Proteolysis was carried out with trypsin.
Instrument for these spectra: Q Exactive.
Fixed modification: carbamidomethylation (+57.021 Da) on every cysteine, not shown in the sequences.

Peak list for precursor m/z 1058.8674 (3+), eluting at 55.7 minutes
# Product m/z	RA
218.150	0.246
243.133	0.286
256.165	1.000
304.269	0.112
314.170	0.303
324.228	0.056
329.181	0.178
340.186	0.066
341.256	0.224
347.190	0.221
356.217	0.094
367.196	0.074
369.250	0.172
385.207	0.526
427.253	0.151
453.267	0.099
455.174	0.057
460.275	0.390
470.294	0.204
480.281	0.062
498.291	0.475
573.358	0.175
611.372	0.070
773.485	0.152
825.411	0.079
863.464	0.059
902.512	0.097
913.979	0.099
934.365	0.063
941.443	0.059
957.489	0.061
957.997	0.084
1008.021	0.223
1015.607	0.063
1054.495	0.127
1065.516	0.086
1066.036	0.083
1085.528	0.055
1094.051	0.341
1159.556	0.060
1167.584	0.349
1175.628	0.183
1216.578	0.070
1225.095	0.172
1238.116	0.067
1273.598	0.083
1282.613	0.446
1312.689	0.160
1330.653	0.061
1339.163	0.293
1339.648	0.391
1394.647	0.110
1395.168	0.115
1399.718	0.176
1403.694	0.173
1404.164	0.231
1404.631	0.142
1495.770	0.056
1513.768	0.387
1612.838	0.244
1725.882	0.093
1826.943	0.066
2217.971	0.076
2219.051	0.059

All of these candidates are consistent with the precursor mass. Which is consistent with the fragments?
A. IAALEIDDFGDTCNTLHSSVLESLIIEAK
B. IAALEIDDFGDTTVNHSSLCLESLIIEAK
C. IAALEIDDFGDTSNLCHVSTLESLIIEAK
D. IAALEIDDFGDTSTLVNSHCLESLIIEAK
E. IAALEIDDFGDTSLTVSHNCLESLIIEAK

Answer: D
Count the b and y ions that match: 19 for A, 20 for B, 21 for C, 27 for D and 24 for E.

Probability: 99%
Labelled peaks:
  218.15 y2
  243.13 int. LE
  256.17 b3
  314.17 int. ALE
  329.18 y3-H2O
  341.26 a4
  347.19 y3
  356.22 int. LEI
  369.25 b4
  385.21 int. AALE
  427.25 int. ALEI
  460.28 y4
  470.29 a5
  480.28 b5-H2O
  498.29 b5
  573.36 y5
  611.37 b6
  773.49 y7
  863.46 y15++
  902.51 y8
  913.98 y16++
  957.49 y17++
  958.00 y17++ M+1
  1008.02 y18++
  1015.61 y9
  1085.53 y20-NH3++
  1094.05 y20++
  1167.58 y21++
  1175.63 y10
  1216.58 y22-NH3++
  1225.10 y22++
  1273.60 y23-H2O++
  1282.61 y23++
  1312.69 y11
  1330.65 y24-NH3++
  1339.16 y24++
  1394.65 y25-H2O++
  1395.17 y25-NH3++
  1399.72 y12
  1403.69 y25++
  1495.77 y13-H2O
  1513.77 y13
  1612.84 y14
  1826.94 y16